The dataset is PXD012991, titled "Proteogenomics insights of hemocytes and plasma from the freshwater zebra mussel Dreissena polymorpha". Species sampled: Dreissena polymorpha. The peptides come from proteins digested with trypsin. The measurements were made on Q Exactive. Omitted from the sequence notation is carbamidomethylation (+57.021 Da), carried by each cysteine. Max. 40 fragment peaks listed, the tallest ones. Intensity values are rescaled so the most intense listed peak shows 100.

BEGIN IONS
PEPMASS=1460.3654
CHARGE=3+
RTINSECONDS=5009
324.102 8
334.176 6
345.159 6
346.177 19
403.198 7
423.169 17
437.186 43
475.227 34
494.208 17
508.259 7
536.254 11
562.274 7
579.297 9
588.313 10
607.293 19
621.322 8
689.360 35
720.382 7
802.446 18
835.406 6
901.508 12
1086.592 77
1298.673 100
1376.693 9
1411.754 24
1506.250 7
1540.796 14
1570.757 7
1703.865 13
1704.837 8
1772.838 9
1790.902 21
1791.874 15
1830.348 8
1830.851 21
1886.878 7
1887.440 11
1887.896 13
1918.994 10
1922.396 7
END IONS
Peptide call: LCYVALDFEQEMQTAASSSSLEKSYELPDGQVITIGNER - 99%
PTMs: only the fixed ones
Molecular formula: C188H296N48O68S2
Precursor mass error: +2.8 ppm
Matched intensity: 88%
Backbone bonds with an ion: 20 of 38
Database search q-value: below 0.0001
Precursor neutral mass: 4378.074 Da
Peak assignments:
- 324.102: CY internal
- 334.176: YVA internal
- 423.169: CYV internal
- 437.186: b_3
- 475.227: y_4
- 494.208: CYVA internal
- 508.259: a_4
- 536.254: b_4
- 579.297: a_5
- 588.313: y_5
- 607.293: b_5
- 689.360: y_6
- 720.382: b_6
- 802.446: y_7
- 835.406: b_7
- 901.508: y_8
- 1086.592: y_10
- 1298.673: y_12
- 1376.693: y_26^2
- 1411.754: y_13
- 1506.250: y_28^2
- 1540.796: y_14
- 1570.757: y_29^2
- 1703.865: y_15
- 1772.838: y_32^2
- 1790.902: y_16
- 1830.348: y_33^2
- 1830.851: y_33^2 13C
- 1886.878: y_34^2
- 1887.896: b_34-NH3^2
- 1918.994: y_17
- 1922.396: y_35^2